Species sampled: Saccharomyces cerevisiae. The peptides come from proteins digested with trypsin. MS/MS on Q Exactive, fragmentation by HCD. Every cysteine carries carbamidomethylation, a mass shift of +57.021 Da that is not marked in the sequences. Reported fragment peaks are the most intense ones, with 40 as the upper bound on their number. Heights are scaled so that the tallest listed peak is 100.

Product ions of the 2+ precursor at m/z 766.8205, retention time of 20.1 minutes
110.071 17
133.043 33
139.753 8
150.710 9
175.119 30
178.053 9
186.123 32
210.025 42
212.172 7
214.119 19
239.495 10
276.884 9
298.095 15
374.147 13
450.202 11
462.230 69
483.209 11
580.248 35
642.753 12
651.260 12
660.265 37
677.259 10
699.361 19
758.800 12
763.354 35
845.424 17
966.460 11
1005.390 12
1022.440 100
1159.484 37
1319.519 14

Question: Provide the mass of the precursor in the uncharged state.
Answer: 1531.626 Da, where the mass equals 2 times (m/z − 1.00728).

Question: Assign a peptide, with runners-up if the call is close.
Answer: NVCHGSDSVDSAER [99%]

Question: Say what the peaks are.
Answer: y1 = 175.119 | y4 = 462.230 | y7 = 763.354 | y9++ = 483.209 | y10 = 1022.440 | y11 = 1159.484 | y11++ = 580.248 | y12 = 1319.519 | y12++ = 660.265 | b2 = 214.119 | b3 = 374.147 | y12-H2O++ = 651.260 | a2 = 186.123 | internal CH = 298.095 | imm H = 110.071 | imm C(cam) = 133.043

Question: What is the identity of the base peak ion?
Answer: m/z 1022.440: y10, the last 10 residues (GSDSVDSAER), charge 1+.

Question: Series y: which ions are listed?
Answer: y1, y4, y7, y9, y10, y11 and y12.

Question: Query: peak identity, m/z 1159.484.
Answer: The signal at m/z 1159.484 is annotated y11: the last 11 residues (HGSDSVDSAER), charge 1+.

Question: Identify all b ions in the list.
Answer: b2 and b3.